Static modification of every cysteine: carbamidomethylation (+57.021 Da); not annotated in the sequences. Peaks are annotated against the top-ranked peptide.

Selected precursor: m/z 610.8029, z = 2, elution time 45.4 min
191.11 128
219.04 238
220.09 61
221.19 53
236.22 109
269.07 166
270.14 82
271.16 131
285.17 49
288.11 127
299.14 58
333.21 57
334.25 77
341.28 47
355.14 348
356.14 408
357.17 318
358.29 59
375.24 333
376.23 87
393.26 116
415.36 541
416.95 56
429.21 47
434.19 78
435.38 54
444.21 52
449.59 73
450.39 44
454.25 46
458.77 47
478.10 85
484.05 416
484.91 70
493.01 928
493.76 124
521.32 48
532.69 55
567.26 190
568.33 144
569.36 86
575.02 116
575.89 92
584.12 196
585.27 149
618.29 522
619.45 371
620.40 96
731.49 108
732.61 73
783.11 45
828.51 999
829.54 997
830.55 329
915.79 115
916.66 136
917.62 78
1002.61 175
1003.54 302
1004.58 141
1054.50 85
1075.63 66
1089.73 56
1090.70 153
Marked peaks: 828.51 (y7), 618.29 (y5), 375.24 (b4-H2O), 219.04 (b2), 1002.61 (y9), 191.11 (a2), 288.11 (b3-H2O), 393.26 (b4), 731.49 (y6), 376.23 (b4-H2O iso1), 434.19 (y3), 333.21 (y2), 1089.73 (y10), 521.32 (y4)
Peptide matches:
- MSSSPLPSTWK	very strong
Modified residues: none | Error: +0.4 ppm | Matched intensity: 26% | Cleavages seen: 8 of 10 | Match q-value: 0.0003 | Measured neutral mass: 1219.591 Da

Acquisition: Sample from Sus scrofa domesticus. Recorded for this sample: strain: Pietrain; material: epididymal spermatozoa; health: mature fertile; fraction: gel band 17; extract: SDS extraction, SDS-PAGE in-gel tryptic digest. Enzyme: trypsin. Acquired on LTQ Orbitrap Velos with CID. Fragment tolerance: 0.5 m/z.